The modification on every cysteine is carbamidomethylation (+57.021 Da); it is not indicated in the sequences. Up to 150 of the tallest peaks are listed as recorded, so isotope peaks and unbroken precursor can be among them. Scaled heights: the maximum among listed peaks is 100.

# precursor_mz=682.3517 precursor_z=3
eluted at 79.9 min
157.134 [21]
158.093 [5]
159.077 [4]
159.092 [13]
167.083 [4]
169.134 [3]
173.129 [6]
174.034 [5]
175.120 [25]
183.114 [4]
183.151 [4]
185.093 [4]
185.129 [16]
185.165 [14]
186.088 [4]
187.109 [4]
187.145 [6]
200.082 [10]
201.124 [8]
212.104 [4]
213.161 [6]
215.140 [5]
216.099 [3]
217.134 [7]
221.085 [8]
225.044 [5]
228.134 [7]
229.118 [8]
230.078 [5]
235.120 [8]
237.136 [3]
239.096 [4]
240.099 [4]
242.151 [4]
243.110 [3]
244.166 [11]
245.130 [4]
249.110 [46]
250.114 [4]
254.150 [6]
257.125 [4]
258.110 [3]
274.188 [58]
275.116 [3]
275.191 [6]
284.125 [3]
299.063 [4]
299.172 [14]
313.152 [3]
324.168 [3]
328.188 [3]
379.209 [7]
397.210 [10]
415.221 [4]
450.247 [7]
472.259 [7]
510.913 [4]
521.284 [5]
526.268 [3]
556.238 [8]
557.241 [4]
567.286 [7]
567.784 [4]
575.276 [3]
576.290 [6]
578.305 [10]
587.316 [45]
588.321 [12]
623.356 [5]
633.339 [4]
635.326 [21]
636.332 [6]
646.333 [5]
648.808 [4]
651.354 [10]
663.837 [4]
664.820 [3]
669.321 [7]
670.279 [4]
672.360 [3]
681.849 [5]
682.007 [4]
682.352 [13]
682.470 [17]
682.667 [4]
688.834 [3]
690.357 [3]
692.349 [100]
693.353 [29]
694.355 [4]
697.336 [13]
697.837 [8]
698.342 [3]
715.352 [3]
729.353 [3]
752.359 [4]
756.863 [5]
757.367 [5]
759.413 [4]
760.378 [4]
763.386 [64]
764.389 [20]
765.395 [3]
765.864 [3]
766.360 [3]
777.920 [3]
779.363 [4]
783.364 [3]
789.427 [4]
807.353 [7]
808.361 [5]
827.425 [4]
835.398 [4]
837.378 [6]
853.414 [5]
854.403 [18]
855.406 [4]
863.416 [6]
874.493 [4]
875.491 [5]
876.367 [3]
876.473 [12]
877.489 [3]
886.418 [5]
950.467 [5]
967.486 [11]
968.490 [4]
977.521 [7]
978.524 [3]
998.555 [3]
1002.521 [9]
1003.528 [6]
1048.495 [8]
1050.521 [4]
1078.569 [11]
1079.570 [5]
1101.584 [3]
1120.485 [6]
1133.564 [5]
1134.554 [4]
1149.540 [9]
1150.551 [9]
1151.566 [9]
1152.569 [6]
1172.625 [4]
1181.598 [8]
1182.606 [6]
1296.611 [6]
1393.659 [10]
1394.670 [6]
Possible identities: {"ALNPNTNEITTLAGGGAAGFR": "99%"}
Modified residues: none | Calculated monoisotopic mass: 2044.0338 Da | Bonds covered: 14 of 20 | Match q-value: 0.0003 | Protein: Thioredoxin domain-containing protein (CHLRE_13g586050v5, A0A2K3D0R0) | Protein positions: 521-541 | Protein's organism: Chlamydomonas reinhardtii
Peak assignments:
ion	m/z
y1	175.12
y3	379.21
y4	450.25
y5	521.28
y6	578.31
y7	635.33
y8	692.35
y9	763.39
y10	876.47
y11	977.52
y12	1078.57
b2	185.13
b3	299.17
b8	854.40
b9	967.49
y1-NH3	158.09
b8-NH3	837.38
b9-NH3	950.47
b10-H2O	1050.52
b11-H2O	1151.57
a2	157.13
parent+++	682.35
int(AGG)	186.09
int(IT-CO)	187.15
int(NP)	212.10
int(IT)	215.14
int(NT)	216.10
int(LN)	228.13
int(LAG)	242.15
int(AGGG)	243.11
int(GGAA)	257.13
int(PNT)	313.15
int(PNTNE)	556.24
int(PNTNEI)	669.32
int(PNTNE) isotope	557.24
y7 isotope	636.33
y8 isotope	693.35
y8 2nd isotope	694.36
y9 isotope	764.39
y9 2nd isotope	765.40
b8 isotope	855.41
b9 isotope	968.49
y11 isotope	978.52
y12 isotope	1079.57
b11-H2O isotope	1152.57

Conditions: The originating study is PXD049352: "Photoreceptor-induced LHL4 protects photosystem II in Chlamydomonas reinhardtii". Sample: Chlamydomonas reinhardtii. Digestion of the proteins employed trypsin. Data acquired on Orbitrap Exploris 480.